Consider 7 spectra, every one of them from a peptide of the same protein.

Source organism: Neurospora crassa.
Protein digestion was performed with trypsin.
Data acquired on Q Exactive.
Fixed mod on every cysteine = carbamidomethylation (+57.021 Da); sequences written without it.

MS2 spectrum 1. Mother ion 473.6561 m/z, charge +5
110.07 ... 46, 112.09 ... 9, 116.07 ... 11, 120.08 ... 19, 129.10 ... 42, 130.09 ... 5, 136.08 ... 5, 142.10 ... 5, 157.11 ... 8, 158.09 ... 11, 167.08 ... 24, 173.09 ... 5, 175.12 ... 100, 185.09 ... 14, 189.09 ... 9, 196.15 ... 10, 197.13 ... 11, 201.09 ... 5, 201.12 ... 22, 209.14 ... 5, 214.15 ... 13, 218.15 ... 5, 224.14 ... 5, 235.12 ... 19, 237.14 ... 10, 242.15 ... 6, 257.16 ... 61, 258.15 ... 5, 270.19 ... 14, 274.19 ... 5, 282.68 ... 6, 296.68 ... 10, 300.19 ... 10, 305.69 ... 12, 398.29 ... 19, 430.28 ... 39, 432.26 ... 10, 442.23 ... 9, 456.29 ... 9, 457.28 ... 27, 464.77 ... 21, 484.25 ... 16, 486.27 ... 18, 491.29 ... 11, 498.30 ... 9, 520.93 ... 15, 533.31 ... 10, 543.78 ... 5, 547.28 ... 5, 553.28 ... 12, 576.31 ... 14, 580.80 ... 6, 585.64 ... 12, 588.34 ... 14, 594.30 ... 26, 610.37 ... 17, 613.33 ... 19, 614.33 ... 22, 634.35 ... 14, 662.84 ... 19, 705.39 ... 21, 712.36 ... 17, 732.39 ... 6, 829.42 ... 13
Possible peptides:
- RLKPDPPHVHTAEREEPLSR (confidence 0.99)
Labelled peaks: H immonium (110.07) | R-NH3 immonium (112.09) | y_1-H2O (157.11) | y_1-NH3 (158.09) | y_1 (175.12) | b_2 (270.19) | b_5-H2O++ (296.68) | b_5++ (305.69) | b_3 (398.29) | y_11+++ (442.23) | y_13+++ (520.93) | y_9++ (543.78) | y_14+++ (553.28) | y_15+++ (585.64) | y_10++ (594.30) | b_5 (610.37) | y_11++ (662.84) | y_12++ (712.36) | y_14++ (829.42)

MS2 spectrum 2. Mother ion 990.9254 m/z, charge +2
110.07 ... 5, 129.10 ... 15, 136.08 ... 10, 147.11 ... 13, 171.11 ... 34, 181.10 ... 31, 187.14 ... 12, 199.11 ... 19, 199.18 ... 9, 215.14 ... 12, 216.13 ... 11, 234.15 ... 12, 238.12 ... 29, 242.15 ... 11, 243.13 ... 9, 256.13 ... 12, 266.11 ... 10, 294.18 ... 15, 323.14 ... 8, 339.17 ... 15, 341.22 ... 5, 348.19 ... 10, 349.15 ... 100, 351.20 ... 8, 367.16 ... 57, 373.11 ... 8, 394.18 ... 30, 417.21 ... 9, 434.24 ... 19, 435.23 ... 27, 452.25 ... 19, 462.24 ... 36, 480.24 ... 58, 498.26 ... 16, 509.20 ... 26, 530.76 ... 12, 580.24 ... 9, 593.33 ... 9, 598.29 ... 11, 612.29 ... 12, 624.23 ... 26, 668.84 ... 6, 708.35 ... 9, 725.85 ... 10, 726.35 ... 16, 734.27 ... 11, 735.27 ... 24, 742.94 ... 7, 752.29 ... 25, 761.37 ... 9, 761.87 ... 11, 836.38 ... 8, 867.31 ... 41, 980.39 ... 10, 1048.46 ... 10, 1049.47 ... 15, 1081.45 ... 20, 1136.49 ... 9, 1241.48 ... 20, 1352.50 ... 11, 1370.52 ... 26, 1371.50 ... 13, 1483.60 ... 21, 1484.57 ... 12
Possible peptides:
- EGPTLIECTIDQDDCSK (confidence 0.99)
Labelled peaks: y_1-H2O (129.10) | y_1 (147.11) | internal-PT-CO (171.11) | internal-PT-H2O (181.10) | internal-TL-CO (187.14) | internal-PT (199.11) | internal-TL (215.14) | y_2-H2O (216.13) | y_2 (234.15) | internal-IE (243.13) | a_3 (256.13) | b_3-H2O (266.11) | b_4-H2O (367.16) | y_3 (394.18) | b_5-H2O (480.24) | b_5 (498.26) | y_4 (509.20) | b_6-H2O (593.33) | y_5 (624.23) | y_6-H2O (734.27) | y_6-NH3 (735.27) | y_6 (752.29) | y_7 (867.31) | y_9 (1081.45) | y_10 (1241.48) | y_11-H2O (1352.50) | y_11 (1370.52) | y_12 (1483.60)

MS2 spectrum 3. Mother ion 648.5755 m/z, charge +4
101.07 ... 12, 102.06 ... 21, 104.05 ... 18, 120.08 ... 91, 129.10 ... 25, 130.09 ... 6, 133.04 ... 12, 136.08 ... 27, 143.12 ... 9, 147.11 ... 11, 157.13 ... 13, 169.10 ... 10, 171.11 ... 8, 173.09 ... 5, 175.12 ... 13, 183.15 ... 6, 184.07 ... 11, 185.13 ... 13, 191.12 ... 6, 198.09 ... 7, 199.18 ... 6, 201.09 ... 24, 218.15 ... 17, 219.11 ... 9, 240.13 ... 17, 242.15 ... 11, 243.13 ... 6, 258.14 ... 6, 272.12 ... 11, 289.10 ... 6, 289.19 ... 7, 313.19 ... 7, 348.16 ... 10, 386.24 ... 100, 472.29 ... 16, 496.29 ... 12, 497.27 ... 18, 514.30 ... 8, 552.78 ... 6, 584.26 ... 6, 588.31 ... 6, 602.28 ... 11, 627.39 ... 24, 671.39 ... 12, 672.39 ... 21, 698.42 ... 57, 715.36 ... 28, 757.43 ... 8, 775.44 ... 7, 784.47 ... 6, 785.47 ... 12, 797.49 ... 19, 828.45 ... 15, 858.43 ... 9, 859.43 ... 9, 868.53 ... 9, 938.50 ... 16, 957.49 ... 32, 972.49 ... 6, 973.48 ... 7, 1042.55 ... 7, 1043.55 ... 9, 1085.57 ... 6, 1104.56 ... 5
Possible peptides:
- AGSEKELIEFAEAMGCAVALQPAAK (confidence 0.99)
Labelled peaks: a_2 (101.07) | E immonium (102.06) | M immonium (104.05) | F immonium (120.08) | y_1-H2O (129.10) | y_1-NH3 (130.09) | C(cam) immonium (133.04) | internal-AV-CO (143.12) | y_1 (147.11) | internal-AL-CO (157.13) | internal-PA (169.10) | internal-AV (171.11) | internal-AE-CO (173.09) | internal-AL (185.13) | internal-FA-CO (191.12) | b_3-H2O (198.09) | internal-AE (201.09) | y_2 (218.15) | internal-FA (219.11) | internal-PAA (240.13) | internal-LQ (242.15) | internal-EL (243.13) | internal-EK (258.14) | internal-AEA (272.12) | internal-GCA (289.10) | y_3 (289.19) | internal-ALQ (313.19) | internal-EFA (348.16) | y_4 (386.24) | y_5-NH3 (497.27) | y_5 (514.30) | b_10++ (552.78) | b_11++ (588.31) | b_6 (602.28) | y_6 (627.39) | y_7 (698.42) | b_7 (715.36) | y_8 (797.49) | b_8 (828.45) | y_9 (868.53) | b_9 (957.49) | y_11 (1085.57) | b_10 (1104.56)

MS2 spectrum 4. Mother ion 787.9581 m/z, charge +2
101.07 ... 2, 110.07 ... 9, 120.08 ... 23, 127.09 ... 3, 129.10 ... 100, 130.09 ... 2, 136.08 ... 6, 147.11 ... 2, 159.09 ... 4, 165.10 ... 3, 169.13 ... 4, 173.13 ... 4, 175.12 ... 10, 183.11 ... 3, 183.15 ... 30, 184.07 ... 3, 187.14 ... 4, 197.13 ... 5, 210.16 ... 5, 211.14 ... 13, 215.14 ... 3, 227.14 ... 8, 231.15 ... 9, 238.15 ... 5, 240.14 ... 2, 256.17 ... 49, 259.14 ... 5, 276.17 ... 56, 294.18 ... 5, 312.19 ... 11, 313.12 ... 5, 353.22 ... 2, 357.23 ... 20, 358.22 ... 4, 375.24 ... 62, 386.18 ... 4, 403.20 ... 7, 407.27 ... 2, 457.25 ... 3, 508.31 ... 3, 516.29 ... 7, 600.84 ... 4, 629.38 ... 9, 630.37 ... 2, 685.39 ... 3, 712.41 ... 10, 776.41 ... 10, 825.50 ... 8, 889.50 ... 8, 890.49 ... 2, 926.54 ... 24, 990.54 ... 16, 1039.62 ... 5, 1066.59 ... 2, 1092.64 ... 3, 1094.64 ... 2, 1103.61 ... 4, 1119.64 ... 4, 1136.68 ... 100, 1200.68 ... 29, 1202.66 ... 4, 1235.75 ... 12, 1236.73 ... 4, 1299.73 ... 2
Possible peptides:
- FKVPITIM(+15.99)LINNR (confidence 0.99)
Labelled peaks: F immonium (120.08) | y_1 (175.12) | b_2-NH3 (259.14) | b_2 (276.17) | internal-PIT-H2O (294.18) | internal-PIT (312.19) | b_3-H2O (357.23) | b_3-NH3 (358.22) | b_3 (375.24) | y_3-NH3 (386.18) | y_3 (403.20) | y_4 (516.29) | y_10++ (600.84) | y_5 (629.38) | y_6-CH4SO (712.41) | y_6 (776.41) | y_7-CH4SO (825.50) | y_7 (889.50) | y_8-CH4SO (926.54) | y_8 (990.54) | y_9-CH4SO (1039.62) | y_9 (1103.61) | y_10-CH4SO (1136.68) | y_10 (1200.68) | y_11-CH4SO (1235.75) | y_11 (1299.73)

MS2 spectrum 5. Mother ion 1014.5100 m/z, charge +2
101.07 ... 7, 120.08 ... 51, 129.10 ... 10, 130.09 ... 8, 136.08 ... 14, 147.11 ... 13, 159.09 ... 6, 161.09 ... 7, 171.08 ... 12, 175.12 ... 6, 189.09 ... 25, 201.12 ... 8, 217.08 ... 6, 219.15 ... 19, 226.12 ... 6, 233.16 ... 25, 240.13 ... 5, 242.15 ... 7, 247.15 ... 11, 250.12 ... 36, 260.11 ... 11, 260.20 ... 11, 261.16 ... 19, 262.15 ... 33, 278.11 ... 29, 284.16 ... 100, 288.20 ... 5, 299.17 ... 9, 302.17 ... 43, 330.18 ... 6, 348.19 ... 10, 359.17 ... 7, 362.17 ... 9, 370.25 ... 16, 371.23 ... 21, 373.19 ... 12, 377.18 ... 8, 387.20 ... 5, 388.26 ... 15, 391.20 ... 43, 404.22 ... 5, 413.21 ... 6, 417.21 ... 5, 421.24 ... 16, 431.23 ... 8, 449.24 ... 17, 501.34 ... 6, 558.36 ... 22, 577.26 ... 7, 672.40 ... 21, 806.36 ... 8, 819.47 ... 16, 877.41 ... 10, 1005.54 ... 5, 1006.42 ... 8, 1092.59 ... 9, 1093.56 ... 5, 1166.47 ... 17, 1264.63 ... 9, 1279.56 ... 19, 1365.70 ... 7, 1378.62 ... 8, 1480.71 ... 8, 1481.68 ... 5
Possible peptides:
- TSLFVDTGDSWFNGIQLK (confidence 0.99)
Labelled peaks: Q immonium (101.07) | F immonium (120.08) | y_1-H2O (129.10) | y_1-NH3 (130.09) | y_1 (147.11) | W immonium (159.09) | a_2 (161.09) | b_2-H2O (171.08) | b_2 (189.09) | internal-SL (201.12) | internal-DT (217.08) | internal-FV-CO (219.15) | internal-LF-CO (233.16) | internal-IQ (242.15) | internal-FV (247.15) | y_2 (260.20) | internal-LF (261.16) | b_3-H2O (284.16) | internal-GIQ (299.17) | b_3 (302.17) | internal-SLF-H2O (330.18) | internal-SLF (348.19) | internal-FVD (362.17) | y_3-H2O (370.25) | y_3-NH3 (371.23) | y_3 (388.26) | internal-NGIQ (413.21) | a_4 (421.24) | b_4-H2O (431.23) | b_4 (449.24) | y_4 (501.34) | y_5 (558.36) | y_6 (672.40) | y_7 (819.47) | y_9 (1092.59) | y_11 (1264.63) | y_13 (1480.71)

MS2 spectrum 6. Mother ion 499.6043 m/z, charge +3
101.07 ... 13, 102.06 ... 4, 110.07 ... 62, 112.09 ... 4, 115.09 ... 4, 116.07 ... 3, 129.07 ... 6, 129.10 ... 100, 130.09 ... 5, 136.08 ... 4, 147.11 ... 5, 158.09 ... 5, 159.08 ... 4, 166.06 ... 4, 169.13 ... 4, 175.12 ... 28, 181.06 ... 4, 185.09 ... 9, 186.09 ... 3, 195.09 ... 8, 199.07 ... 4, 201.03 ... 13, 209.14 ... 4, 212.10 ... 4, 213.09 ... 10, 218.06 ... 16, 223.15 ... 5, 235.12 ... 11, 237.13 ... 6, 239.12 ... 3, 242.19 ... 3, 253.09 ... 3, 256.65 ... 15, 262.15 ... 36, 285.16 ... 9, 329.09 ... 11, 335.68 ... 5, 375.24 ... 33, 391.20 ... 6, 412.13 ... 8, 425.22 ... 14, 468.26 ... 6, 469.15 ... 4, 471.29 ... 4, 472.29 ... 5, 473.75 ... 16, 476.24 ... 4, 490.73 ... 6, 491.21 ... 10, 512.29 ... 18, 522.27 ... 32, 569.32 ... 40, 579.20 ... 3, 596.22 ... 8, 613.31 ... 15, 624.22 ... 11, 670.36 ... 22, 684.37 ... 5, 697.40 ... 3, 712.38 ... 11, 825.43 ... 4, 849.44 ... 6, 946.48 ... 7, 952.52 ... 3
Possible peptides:
- LKPDPPHVHTAER (confidence 0.99)
Labelled peaks: E immonium (102.06) | H immonium (110.07) | R-NH3 immonium (112.09) | y_1-NH3 (158.09) | y_1 (175.12) | b_2 (242.19) | y_7++ (425.22) | y_8++ (473.75) | y_4 (476.24) | y_9++ (522.27) | y_5 (613.31) | y_6 (712.38) | y_7 (849.44) | y_8 (946.48)

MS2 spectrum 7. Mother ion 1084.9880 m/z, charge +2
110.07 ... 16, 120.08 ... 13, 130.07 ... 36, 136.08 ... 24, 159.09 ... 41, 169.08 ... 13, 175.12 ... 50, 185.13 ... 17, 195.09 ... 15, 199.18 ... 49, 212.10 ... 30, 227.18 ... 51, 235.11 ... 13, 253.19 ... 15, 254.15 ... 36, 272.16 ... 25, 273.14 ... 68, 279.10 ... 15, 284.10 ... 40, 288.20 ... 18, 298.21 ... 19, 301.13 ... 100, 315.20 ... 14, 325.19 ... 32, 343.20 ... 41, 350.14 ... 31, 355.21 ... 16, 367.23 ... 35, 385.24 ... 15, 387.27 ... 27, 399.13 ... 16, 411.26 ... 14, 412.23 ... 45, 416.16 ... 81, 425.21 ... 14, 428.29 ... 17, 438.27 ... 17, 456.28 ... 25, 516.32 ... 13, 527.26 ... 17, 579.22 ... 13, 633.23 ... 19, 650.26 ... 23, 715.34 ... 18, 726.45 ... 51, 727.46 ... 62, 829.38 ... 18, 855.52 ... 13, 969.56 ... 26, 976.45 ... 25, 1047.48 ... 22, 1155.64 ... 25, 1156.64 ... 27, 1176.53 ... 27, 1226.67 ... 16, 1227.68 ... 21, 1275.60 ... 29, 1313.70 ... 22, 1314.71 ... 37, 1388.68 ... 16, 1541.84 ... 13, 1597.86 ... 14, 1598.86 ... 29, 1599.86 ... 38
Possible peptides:
- NWDYAMLVEAFNSTDGHAK (confidence 0.99)
Labelled peaks: H immonium (110.07) | F immonium (120.08) | Y immonium (136.08) | W immonium (159.09) | a_2 (273.14) | b_2-NH3 (284.10) | b_2 (301.13) | internal-DYA (350.14) | y_3 (355.21) | b_3-NH3 (399.13) | y_4 (412.23) | b_3 (416.16) | y_5 (527.26) | b_4 (579.22) | b_5-NH3 (633.23) | b_5 (650.26) | y_7 (715.34) | y_8 (829.38) | y_9 (976.45) | y_10 (1047.48) | y_11 (1176.53) | y_12 (1275.60) | y_13 (1388.68)

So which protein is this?
Pyruvate decarboxylase (cfp, P33287).

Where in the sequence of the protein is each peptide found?
AGSEKELIEFAEAMGCAVALQPAAK (229-253), RLKPDPPHVHTAEREEPLSR (352-371), LKPDPPHVHTAER (353-365), TSLFVDTGDSWFNGIQLK (386-403), FKVPITIMLINNR (460-472), NWDYAMLVEAFNSTDGHAK (490-508), EGPTLIECTIDQDDCSK (530-546).

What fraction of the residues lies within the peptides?
Of the 570 residues in the protein, the peptides cover 112, or 20%.